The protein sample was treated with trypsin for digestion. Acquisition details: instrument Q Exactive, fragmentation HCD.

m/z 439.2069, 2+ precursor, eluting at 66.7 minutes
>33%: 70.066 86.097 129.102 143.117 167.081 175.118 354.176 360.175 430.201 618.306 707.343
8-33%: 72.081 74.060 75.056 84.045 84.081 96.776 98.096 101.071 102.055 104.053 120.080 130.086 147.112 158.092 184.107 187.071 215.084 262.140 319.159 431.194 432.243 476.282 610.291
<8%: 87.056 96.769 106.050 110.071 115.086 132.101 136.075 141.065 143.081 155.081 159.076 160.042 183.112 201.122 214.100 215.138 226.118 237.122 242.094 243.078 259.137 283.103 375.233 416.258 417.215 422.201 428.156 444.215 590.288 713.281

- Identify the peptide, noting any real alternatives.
  QMGELGDK, 99%

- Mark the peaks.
  imm. E-H2O = 84.045; imm. K-NH3 = 84.081; imm. L/I = 86.097; a1 = 101.071; imm. E = 102.055; imm. M = 104.053; y1-H2O = 129.102; y1-NH3 = 130.086; y1 = 147.112; b2-H2O = 242.094; b2-NH3 = 243.078; y2 = 262.140; y3 = 319.159; b4-H2O = 428.156; precursor-H2O++ = 430.201; int(MGEL) = 431.194; y4 = 432.243; y6 = 618.306

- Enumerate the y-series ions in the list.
  y1, y2, y3, y4 and y6.